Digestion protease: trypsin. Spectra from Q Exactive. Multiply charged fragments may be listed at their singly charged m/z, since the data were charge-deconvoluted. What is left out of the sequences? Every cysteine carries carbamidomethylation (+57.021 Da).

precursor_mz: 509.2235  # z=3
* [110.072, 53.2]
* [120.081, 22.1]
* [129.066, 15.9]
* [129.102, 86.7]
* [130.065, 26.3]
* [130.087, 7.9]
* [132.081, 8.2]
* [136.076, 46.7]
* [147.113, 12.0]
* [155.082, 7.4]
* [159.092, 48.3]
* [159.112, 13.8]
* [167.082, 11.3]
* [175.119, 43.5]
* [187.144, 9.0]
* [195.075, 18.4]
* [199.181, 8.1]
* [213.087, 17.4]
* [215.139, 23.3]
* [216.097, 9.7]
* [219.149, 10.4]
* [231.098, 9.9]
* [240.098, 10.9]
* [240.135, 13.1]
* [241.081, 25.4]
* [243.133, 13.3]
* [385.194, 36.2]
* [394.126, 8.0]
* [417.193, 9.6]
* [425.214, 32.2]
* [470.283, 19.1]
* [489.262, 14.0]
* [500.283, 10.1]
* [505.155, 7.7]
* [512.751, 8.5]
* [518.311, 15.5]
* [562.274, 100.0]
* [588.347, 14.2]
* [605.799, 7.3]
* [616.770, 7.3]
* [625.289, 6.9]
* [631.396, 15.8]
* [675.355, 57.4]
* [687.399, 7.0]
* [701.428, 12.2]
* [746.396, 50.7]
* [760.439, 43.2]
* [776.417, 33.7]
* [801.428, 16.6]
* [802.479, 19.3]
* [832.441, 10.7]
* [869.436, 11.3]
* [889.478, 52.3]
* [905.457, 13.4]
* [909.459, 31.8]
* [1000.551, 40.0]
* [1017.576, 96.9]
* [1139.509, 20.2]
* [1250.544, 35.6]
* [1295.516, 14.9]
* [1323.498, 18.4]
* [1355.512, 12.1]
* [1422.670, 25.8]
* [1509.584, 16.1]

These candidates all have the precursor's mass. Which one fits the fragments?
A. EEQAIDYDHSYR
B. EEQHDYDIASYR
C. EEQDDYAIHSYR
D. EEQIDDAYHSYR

C, that is, EEQDDYAIHSYR.

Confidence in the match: 99%
Fragment matches: 562.27 y4 | 675.36 y5 | 110.07 immonium H | 746.40 y6 | 136.08 immonium Y | 175.12 y1 | 1250.54 y10-NH3 | 425.21 y3 | 909.46 y7 | 241.08 b2-H2O | 1139.51 y9 | 231.10 a2 | 512.75 y8++ | 394.13 int. DDY | 625.29 y10-H2O++